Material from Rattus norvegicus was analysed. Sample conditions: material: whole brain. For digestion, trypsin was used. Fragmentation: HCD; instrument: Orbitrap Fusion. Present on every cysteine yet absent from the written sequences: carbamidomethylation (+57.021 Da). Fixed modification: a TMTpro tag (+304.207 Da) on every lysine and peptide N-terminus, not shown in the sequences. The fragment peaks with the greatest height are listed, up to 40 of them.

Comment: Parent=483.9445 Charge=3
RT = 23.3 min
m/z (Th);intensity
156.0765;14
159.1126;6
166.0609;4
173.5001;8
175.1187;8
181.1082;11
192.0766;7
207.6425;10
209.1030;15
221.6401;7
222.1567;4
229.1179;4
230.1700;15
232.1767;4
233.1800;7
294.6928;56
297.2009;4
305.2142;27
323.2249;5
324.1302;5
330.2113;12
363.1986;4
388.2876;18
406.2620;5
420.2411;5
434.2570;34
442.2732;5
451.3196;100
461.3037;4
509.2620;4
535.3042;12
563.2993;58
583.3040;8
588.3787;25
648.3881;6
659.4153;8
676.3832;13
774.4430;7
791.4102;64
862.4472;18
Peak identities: 451.3196 is y1 +K, 588.3787 is y2 +H, 294.6928 is y2 2+, 659.4153 is y3 +A, 330.2113 is y3 2+, 774.4430 is y4 +D, 434.2570 is b1 +E, 563.2993 is b2 +E, 676.3832 is b3 +I, 791.4102 is b4 +D, 862.4472 is b5 +A, 406.2620 is a1, 535.3042 is a2, 648.3881 is a3, 181.1082 is internal AH-CO, 209.1030 is internal AH, 229.1179 is internal ID, 324.1302 is internal DAH, 305.2142 is cleaved tag
Putative peptide: EEIDAHK
Confidence: 0.99
Next best: none
PTMs: only the fixed ones | Calculated monoisotopic mass: 1448.8120 Da | Intensity explained: 76% | Precursor neutral mass: 1448.812 Da | Stretches of unproven order: none